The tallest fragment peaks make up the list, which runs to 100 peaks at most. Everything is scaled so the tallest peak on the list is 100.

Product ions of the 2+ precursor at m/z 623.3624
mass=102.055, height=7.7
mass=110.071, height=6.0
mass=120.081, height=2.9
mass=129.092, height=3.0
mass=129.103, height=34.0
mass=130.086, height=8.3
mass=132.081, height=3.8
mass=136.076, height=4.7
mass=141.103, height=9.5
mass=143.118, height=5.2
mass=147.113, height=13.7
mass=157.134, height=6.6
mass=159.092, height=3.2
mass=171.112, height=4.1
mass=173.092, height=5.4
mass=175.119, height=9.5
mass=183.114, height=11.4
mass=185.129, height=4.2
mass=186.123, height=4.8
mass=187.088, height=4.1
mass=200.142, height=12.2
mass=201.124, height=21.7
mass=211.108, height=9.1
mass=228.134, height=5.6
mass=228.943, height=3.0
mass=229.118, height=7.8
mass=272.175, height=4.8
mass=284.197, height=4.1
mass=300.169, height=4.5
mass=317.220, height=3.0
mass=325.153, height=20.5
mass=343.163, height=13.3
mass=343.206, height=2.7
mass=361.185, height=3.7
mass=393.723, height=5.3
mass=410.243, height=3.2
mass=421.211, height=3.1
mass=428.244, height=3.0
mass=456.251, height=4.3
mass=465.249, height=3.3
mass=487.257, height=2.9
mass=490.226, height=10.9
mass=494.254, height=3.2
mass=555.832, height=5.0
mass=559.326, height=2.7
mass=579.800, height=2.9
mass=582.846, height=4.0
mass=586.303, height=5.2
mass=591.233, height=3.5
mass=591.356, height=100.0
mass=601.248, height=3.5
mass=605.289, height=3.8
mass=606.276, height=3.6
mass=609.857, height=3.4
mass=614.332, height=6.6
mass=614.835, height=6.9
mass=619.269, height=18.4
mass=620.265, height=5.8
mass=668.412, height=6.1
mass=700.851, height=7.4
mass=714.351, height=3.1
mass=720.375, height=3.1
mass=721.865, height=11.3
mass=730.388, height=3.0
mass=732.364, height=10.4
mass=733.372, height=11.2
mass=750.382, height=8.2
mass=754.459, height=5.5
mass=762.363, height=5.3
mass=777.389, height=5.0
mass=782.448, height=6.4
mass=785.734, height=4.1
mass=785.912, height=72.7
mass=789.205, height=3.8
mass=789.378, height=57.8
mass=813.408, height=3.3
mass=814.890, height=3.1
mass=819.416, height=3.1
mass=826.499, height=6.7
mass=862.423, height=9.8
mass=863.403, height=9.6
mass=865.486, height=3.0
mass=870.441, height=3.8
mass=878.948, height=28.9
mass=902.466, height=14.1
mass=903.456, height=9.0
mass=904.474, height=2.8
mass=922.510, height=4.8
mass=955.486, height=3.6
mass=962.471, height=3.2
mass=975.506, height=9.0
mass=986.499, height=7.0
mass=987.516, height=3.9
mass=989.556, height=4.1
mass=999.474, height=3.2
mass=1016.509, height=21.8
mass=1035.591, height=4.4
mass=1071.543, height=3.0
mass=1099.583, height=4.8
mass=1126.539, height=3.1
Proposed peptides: {"AIRDIVNM(ox)GLK": "90%"}
Mods: oxidation on M8
Chemical formula: C53H96N16O16S
Calculated monoisotopic mass: 1244.6911 Da
Precursor error: +15.4 ppm
Matched intensity: 26%
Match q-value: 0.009
Source protein: 2-isopropylmalate synthase 2 (DEACI_2848, A0A8S0VXX2)
Residues: 91-101
Organism: Acididesulfobacillus acetoxydans
Neutral mass: 1244.710 Da
Identified fragments: y1-H2O 129.10; y1-NH3 130.09; y1 147.11; a2 157.13; b2 185.13; y3 317.22; b4 456.25; b8^2 465.25; prec-CH4SO^2 591.36; prec-NH3^2 614.84; b6 668.41; a7 754.46; b7 782.45; b8-CH4SO 865.49; b9-CH4SO 922.51; b9 986.50; b10-CH4SO 1035.59; b10 1099.58
Probable co-eluting peptide: EVNLGLEEREG (2+), giving b2 229.12; b3 343.16; y3 361.19; y4 490.23; y5 619.27; y7 789.38; y9 1016.51

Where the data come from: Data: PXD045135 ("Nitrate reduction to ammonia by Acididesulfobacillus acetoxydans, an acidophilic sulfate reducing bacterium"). Sample source (organism): Acididesulfobacillus acetoxydans. Conditions of this sample: strain: DSM 29876; material: cells; medium: anoxic basal medium with glycerol and yeast extract; time: mid-exponential phase; treatment: nitrate as electron acceptor (20 mM nitrate). Protease for the digest: trypsin. Fragmentation was carried out by HCD, with Orbitrap Exploris 480 as the instrument.